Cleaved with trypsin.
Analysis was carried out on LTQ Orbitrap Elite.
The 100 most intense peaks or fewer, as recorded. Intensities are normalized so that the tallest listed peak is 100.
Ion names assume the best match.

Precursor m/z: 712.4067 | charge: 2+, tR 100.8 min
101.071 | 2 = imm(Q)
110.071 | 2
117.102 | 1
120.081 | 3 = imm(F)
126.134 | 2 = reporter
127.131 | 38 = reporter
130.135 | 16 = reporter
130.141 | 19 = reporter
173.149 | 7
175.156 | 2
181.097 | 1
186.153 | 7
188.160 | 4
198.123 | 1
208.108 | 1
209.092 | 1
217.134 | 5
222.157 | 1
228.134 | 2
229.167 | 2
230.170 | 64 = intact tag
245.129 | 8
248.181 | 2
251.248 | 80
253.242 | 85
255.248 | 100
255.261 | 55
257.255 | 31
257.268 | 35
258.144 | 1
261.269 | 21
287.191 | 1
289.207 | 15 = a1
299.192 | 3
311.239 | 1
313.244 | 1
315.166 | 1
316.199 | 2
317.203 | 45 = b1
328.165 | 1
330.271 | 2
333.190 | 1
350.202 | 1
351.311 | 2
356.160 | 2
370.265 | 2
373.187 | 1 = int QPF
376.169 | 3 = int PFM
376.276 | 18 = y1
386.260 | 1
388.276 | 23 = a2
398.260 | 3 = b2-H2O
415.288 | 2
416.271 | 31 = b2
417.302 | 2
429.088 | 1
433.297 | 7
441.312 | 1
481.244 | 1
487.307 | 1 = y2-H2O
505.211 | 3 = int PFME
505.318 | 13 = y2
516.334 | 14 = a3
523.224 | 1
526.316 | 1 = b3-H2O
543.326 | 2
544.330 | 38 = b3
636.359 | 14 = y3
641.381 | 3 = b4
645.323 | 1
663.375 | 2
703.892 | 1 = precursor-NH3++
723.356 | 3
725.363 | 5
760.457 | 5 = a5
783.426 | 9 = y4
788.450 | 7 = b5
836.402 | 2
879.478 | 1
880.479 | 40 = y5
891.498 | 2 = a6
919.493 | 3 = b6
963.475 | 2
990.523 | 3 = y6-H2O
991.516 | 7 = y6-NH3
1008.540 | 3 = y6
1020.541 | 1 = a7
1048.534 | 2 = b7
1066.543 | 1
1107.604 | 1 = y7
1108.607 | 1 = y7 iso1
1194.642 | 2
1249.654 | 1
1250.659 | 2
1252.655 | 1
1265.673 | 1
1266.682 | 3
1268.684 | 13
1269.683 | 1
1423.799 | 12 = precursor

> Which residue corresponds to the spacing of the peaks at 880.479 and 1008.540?
The distance between the peaks is 128.061, which fits the residue mass of glutamine (Q), 128.059.

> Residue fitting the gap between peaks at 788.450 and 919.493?
Subtraction gives 131.043, which matches the residue mass of methionine (M) (131.040).

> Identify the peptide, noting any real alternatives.
1) [+229.1629]-SVQPFMEK[+229.1629] (confidence 99%)

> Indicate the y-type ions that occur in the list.
y1, y2, y3, y4, y5, y6 and y7.

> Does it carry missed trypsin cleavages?
No missed cleavages.

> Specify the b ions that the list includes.
b1, b2, b3, b4, b5, b6 and b7.

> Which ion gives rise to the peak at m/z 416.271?
The peak at m/z 416.271 is the ion b2, which here means the first 2 residues (SV), charge 1+.